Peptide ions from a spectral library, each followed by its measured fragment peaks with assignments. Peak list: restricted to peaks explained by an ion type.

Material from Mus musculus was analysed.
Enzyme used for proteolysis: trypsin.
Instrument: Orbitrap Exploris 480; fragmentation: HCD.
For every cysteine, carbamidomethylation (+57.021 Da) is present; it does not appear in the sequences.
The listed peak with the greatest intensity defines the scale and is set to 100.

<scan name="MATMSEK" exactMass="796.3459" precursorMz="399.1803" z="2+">
<Mz>129.102 130.086 147.113 155.082 173.093 175.090 203.085 205.100 217.081 233.095 258.145 276.156 286.119 302.118 304.133 320.128 345.176 363.186 476.216 494.228 577.263 595.275 648.302 666.311</Mz>
<RelativeIntensity>67 34 65 5 7 100 30 16 10 17 28 25 13 8 7 9 10 83 5 42 9 85 33 95</RelativeIntensity>
<annotation>"y1-18" "y1-17" "y1" "int AT-18" "int AT" "a2" "b2" "int TM-28" "int SE" "int TM" "y2-18" "y2" "b3-18" "int TMS-18" "b3" "int TMS" "y3-18" "y3" "y4-18" "y4" "y5-18" "y5" "y6-18" "y6"</annotation>
</scan>
Estimated probability: 0.99